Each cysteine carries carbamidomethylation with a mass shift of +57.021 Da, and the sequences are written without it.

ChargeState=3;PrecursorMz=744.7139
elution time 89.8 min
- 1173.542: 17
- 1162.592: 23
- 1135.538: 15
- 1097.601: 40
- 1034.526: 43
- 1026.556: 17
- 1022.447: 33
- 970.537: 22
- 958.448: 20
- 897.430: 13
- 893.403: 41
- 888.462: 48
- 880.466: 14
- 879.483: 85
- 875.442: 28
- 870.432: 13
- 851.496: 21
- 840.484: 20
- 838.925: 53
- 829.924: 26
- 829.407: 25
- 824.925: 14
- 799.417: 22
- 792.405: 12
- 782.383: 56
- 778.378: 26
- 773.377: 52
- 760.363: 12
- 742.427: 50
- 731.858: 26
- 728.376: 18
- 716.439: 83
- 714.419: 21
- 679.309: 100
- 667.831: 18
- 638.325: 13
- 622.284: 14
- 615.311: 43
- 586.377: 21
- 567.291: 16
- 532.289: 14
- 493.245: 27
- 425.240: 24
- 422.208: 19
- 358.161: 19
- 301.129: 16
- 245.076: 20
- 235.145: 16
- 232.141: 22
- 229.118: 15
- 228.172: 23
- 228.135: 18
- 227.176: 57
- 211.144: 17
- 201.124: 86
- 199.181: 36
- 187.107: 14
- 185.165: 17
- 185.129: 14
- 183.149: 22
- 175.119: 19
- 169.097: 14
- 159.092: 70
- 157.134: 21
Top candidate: VKPIVDSTWALEDVGEAM[+15.9949]QK
Assignment confidence: almost certain, 99%
Calculated monoisotopic mass: 2231.1144 Da | Explained intensity: 33% | Precursor neutral mass: 2231.120 Da | Order not fixed by the main ion series: V1-K2, P3-T8, M18-K20
Assignments:
159.092,immonium W
211.144,b2-17
228.172,b2
358.161,internal-LED
422.208,y3
425.240,internal-PIVD
493.245,y4
615.311,y6-64
622.284,y5
679.309,y6
760.363,y7-18
778.378,y7
829.407,y8-64
840.484,b8
893.403,y8
958.448,y9-64
1022.447,y9
1026.556,b9
1097.601,b10
1135.538,y10

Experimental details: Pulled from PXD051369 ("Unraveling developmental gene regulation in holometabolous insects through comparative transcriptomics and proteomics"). The sample comes from Bombyx mori. Sample details: material: whole animal; time: egg, freshly laid (white); stage: egg. Protease for the digest: trypsin. The fragmentation method was HCD, and the measurements were made on Orbitrap Exploris 480.